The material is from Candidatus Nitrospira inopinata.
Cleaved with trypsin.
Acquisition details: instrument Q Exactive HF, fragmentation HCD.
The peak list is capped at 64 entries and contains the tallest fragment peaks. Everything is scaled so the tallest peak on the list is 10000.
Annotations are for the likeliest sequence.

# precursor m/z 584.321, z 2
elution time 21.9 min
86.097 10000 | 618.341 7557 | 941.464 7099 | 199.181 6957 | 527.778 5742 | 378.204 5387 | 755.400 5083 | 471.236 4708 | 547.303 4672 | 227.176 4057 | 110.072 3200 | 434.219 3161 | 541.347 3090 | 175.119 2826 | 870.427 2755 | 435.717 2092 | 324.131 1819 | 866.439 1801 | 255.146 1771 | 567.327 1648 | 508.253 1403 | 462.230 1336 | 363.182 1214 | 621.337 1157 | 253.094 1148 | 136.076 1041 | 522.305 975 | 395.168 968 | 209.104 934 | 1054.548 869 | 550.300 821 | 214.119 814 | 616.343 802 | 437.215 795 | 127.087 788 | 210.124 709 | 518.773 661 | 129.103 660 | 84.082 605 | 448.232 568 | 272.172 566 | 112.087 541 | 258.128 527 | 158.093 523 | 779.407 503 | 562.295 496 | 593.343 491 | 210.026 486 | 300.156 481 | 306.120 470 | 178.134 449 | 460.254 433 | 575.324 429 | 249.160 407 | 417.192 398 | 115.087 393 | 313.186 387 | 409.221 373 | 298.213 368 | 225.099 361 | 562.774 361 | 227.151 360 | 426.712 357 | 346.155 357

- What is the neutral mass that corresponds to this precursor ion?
  Evaluating 2 × (m/z − 1.00728) gives 1166.627 Da.

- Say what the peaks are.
  - imm. L/I, 86.097
- imm. H, 110.072
- imm. R-NH3, 112.087
- y1-NH3, 158.093
- y1, 175.119
- a2, 199.181
- int. HA, 209.104
- int. DH-CO, 225.099
- b2, 227.176
- int. DH, 253.094
- b3, 298.213
- int. LAD, 300.156
- int. AIAG, 313.186
- int. ADH, 324.131
- y3-NH3, 346.155
- y3, 363.182
- y7²⁺, 378.204
- int. ADHA, 395.168
- y4-NH3, 417.192
- y8-H2O²⁺, 426.712
- y4, 434.219
- y8²⁺, 435.717
- int. LADH, 437.215
- y9-H2O²⁺, 462.230
- y9²⁺, 471.236
- y10-H2O²⁺, 518.773
- a5, 522.305
- y10²⁺, 527.778
- y5, 547.303
- b5, 550.300
- a6, 593.343
- y6, 618.341
- b6, 621.337
- y7, 755.400
- y8, 870.427
- y9, 941.464
- y10, 1054.548

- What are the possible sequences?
  ILADHAIAGMR [confident, 99%]

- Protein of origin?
  Proline--tRNA ligase (proS, A0A0S4KUS5), residues 343 to 353.

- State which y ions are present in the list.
  y1, y3, y4, y5, y6, y7, y8, y9 and y10.

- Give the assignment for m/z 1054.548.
  The peak at m/z 1054.548 is y10: the last 10 residues (LADHAIAGMR), charge 1+.

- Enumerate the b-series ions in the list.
  b2, b3, b5 and b6.